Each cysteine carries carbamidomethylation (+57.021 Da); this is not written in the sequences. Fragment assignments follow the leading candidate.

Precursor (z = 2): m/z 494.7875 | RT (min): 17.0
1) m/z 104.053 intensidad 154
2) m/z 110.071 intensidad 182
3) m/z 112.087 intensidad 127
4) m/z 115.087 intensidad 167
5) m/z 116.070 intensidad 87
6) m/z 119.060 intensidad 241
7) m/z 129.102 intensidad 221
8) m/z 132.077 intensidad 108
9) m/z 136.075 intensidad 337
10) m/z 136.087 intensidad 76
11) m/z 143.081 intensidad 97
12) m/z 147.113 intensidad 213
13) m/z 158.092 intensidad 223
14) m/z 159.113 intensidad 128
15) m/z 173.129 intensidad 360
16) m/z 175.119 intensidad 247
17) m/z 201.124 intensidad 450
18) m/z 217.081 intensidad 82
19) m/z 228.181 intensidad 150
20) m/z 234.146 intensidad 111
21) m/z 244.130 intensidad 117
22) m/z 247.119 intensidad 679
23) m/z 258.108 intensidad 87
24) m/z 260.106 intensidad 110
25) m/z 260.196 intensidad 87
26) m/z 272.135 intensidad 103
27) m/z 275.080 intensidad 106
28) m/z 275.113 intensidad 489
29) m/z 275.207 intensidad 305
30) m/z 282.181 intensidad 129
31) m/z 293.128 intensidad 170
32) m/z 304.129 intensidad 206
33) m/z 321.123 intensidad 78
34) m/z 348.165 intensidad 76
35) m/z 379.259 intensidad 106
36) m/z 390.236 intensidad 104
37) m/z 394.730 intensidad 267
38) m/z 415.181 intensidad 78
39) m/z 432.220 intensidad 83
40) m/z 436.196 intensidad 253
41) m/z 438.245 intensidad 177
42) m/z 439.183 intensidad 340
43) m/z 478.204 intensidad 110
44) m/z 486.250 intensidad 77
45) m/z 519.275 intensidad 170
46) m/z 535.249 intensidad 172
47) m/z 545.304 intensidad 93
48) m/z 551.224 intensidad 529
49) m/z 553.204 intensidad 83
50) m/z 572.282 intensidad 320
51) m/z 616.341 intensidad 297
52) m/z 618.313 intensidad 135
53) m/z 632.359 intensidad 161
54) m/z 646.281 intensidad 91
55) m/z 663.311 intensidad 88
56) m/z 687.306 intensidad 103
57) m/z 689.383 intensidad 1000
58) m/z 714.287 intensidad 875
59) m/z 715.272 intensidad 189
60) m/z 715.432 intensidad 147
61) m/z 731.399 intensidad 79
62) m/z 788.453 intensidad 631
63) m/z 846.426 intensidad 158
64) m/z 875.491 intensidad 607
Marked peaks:
mz,ion
689.383,y6
788.453,y7
875.491,y8
201.124,b2
173.129,a2
275.207,y2
394.730,y7^2
129.102,y1-18
147.113,y1
438.245,y8^2
519.275,y4
632.359,y5
282.181,b3-18
244.130,internal-SVG
390.236,y3
415.181,internal-GLED
Best candidate: LSVGLEDKK, probability 99%
Formula: C43H77N11O15
Calculated monoisotopic mass: 987.5601 Da
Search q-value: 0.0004
Precursor neutral mass: 987.560 Da

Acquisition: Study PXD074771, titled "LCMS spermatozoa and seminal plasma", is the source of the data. Origin (species): Equus caballus. Recorded for this sample: material: seminal plasma. Enzymatic digestion was performed using trypsin. Measured on Q Exactive HF (HCD).